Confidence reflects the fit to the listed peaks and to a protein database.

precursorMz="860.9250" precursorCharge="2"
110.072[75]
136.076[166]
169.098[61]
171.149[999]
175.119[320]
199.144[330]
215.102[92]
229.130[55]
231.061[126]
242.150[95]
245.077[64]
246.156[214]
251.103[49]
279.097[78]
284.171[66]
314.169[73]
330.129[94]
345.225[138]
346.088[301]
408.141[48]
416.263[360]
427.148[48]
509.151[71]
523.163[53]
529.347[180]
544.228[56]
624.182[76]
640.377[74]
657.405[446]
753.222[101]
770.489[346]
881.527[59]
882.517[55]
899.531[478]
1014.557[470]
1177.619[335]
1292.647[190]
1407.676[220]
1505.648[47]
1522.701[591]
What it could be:
#1 VVDDDYDEIQIAVAR, probability 99%
PTMs: none
Molecular formula: C74H117N19O28
Theoretical neutral mass: 1719.8315 Da
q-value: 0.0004
From protein: Molybdenum cofactor biosynthesis protein (JK351_04385, A0A8T5CVB5)
Location: 76-90
Organism: Haloferax volcanii
Explained peaks: imm(Y) = 136.076; a2 = 171.149; y1 = 175.119; b2 = 199.144; int VD = 215.102; y2-17 = 229.130; int DD = 231.061; int IQ = 242.150; int DE = 245.077; y2 = 246.156; int DY-28 = 251.103; int DY = 279.097; b3 = 314.169; int VDD = 330.129; y3 = 345.225; int DDD = 346.088; int YDE = 408.141; y4 = 416.263; int DDDY = 509.151; y5 = 529.347; b5 = 544.228; y6-17 = 640.377; y6 = 657.405; y7 = 770.489; y8-18 = 881.527; y8 = 899.531; y9 = 1014.557; y10 = 1177.619; y11 = 1292.647; y12 = 1407.676; y13 = 1522.701

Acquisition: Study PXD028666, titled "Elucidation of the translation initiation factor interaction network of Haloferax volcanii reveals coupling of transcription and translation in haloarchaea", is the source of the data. Organism of origin: Haloferax volcanii. The sample: material: cytoplasmic extract, nickel affinity eluate; extract: His6-tag co-affinity isolation, tryptic digest. The digest was prepared with trypsin. For these measurements the instrument was LTQ Orbitrap Velos and fragmentation was done by HCD.